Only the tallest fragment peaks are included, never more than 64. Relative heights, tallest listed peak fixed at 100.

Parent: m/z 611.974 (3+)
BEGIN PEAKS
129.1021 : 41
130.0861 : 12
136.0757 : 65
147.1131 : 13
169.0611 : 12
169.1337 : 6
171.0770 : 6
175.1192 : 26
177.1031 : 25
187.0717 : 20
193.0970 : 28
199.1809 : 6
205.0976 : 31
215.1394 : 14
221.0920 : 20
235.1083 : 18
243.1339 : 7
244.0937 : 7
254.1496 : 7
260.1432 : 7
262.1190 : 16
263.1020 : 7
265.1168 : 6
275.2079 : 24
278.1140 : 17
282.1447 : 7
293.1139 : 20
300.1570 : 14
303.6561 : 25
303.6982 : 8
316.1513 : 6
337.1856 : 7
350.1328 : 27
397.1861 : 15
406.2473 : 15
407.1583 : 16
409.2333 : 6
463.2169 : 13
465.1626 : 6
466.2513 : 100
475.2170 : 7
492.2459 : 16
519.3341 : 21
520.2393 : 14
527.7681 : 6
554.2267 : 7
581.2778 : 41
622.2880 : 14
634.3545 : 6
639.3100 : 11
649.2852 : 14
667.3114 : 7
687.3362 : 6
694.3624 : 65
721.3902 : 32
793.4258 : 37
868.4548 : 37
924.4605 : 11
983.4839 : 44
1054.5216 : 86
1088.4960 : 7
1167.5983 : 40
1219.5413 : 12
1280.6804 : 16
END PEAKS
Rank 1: FGGYELLADFSDLMKK
P(correct): 99%
Modifications: none | Calculated mass: 1832.9019 Da | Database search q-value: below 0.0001 | Source protein: Aminoacyltransferase (IGS65_004440, A0AAX1K6G2) | Protein positions: 190-205 | Protein's organism: Streptococcus mutans | Residues the ladder does not order: F1-G2, Y4-E5
Ions assigned:
129.1021,y1-H2O
130.0861,y1-NH3
136.0757,imm(Y)
147.1131,y1
177.1031,a2
193.0970,int GY-CO
205.0976,b2
215.1394,int EL-CO
221.0920,int GY
235.1083,int FS
243.1339,int EL
260.1432,int MK
262.1190,b3
263.1020,int DF
265.1168,int YE-CO
275.2079,y2
278.1140,int GGY
293.1139,int YE
316.1513,int SDL
350.1328,int GYE
406.2473,y3
407.1583,int GGYE
463.2169,int GYEL
465.1626,int DFSD
492.2459,y8^2
519.3341,y4
527.7681,y9^2
554.2267,b5
634.3545,y5
639.3100,a6
649.2852,b6-H2O
667.3114,b6
721.3902,y6
868.4548,y7
983.4839,y8
1054.5216,y9
1167.5983,y10
1280.6804,y11
Probably mixed in: EGLMTTIHAYTGDQMVLDGPHR/4 at m/z 611.29, with y1 175.1192, b2 187.0717, b3 300.1570, y3 409.2333, y4 466.2513, y5 581.2778, y6 694.3624, y7 793.4258

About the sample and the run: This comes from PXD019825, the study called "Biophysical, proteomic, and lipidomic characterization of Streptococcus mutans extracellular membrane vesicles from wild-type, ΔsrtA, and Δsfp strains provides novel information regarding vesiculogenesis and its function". The biological material was derived from Streptococcus mutans serotype C. Experimental condition: material: cytoplasmic membrane; medium: Terleckyj defined medium; genotype: wild type. Cleavage enzyme: trypsin. Tandem mass spectra were obtained on Q Exactive HF.